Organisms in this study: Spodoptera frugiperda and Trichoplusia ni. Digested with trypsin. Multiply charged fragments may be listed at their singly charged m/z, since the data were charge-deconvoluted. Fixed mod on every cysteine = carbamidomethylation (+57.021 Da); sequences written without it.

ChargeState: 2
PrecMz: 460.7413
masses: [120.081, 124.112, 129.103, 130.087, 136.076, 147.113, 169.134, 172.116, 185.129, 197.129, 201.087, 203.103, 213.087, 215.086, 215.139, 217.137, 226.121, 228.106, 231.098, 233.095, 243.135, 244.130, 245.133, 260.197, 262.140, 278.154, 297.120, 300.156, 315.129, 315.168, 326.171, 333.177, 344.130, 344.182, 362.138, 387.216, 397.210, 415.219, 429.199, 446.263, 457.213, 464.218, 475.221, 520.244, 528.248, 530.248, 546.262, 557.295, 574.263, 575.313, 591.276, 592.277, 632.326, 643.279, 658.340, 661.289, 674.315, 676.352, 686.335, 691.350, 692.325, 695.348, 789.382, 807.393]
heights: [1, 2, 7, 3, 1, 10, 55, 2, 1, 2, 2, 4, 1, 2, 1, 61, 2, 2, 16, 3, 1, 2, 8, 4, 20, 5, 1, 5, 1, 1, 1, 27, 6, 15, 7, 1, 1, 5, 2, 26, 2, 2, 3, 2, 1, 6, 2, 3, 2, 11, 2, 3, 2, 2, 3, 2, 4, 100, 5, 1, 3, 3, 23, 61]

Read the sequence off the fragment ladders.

From precursor m/z 460.7413 and charge 2+, the neutral mass comes to 919.468 Da.

y series, reading in from the C-terminus, initial value water plus a proton (19.018):
y1 147.113: +128.095 = K
y2 262.140: +115.027 = D
y3 333.177: +71.037 = A
y4 446.263: +113.086 = L/I
y6 676.352: +230.089 = perhaps E + T, or M + V (order unknown)
y7 807.393: +131.041 = M
How far from the last y ion to MH+? 113.08 = L/I

b ions read from the N-terminal end; the starting point is a proton (1.007):
b2 245.133: +244.126 = perhaps F + P, or L/I + M (order unknown)
b4 475.221: +230.088 = perhaps E + T (order unknown)

Reading, N- to C-terminus: LM<gap 230.088>LADK (unresolved stretches are given as masses). L is written for L/I.

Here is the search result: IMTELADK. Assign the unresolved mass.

230.088 Da is TE, whose residues add up to 230.090.
Peptide mass: 919.468 Da (calculated).

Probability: 99%
Annotation: {"y6": 676.352, "y7": 807.393, "a2": 217.137, "y3": 333.177, "y4": 446.263, "y7-H2O": 789.382, "y2": 262.140, "int TE": 231.098, "int TEL": 344.182, "y1": 147.113, "b2": 245.133, "y1-H2O": 129.103, "int MTE": 362.138, "int MTE-H2O": 344.130, "int TELA": 415.219, "int LAD": 300.156, "int TE-CO": 203.103, "y6-H2O": 658.340, "y1-NH3": 130.087, "b4": 475.221, "y5-H2O": 557.295, "int MT": 233.095, "y2-H2O": 244.130, "b4-H2O": 457.213, "int MT-H2O": 215.086, "int ELAD": 429.199, "int LA": 185.129, "int EL": 243.135, "int TEL-H2O": 326.171, "y3-H2O": 315.168, "int TE-H2O": 213.087, "int EL-CO": 215.139}